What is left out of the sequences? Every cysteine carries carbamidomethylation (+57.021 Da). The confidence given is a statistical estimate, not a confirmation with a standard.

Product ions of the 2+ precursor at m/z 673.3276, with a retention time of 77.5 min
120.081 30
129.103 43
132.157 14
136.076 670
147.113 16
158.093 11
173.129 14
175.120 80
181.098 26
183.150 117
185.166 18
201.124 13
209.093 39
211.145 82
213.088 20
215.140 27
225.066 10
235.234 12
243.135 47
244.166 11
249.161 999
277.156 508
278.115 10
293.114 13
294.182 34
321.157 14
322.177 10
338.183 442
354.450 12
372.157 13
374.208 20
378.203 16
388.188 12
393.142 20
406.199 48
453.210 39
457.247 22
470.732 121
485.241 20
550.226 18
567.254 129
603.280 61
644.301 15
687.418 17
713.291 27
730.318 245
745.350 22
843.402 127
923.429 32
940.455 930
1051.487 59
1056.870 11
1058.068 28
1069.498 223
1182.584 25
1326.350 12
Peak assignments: 175.120 is y(1) | 338.183 is y(2) | 453.210 is y(3) | 567.254 is y(4) | 730.318 is y(5) | 843.402 is y(6) | 940.455 is y(7) | 470.732 is y(7)++ | 1069.498 is y(8) | 1182.584 is y(9) | 277.156 is b(2) | 406.199 is b(3) | 158.093 is y(1)-NH3 | 321.157 is y(2)-NH3 | 550.226 is y(4)-NH3 | 713.291 is y(5)-NH3 | 923.429 is y(7)-NH3 | 1051.487 is y(8)-H2O | 388.188 is b(3)-H2O | 485.241 is b(4)-H2O | 249.161 is a(2) | 378.203 is a(3) | 183.150 is PL-CO internal | 211.145 is PL internal | 215.140 is LE-CO internal | 243.135 is LE internal | 278.115 is YN internal | 374.208 is PLY internal | 393.142 is YND internal | 603.280 is PLYND internal | 136.076 is immonium Y
Rank 1: YLEPLYNDYR (prob. 99%)
Formula: C63H88N14O19; Calculated mass: 1344.6350 Da; Precursor mass error: +4.2 ppm; Explained intensity: 92%; Bonds covered: 9 of 9; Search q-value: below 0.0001; From protein: Pre-mRNA-splicing factor 38A (PRPF38A, Q8NAV1); Protein positions: 119-128; Organism: Homo sapiens; Order not fixed by the main ion series: none

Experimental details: The sample material stems from Homo sapiens. The sample: strain: A375 melanoma cell line; material: cells; extract: streptavidin enrichment of biotinylated proteins. Proteins were subjected to digestion with trypsin. MS/MS on Q Exactive, fragmentation by HCD.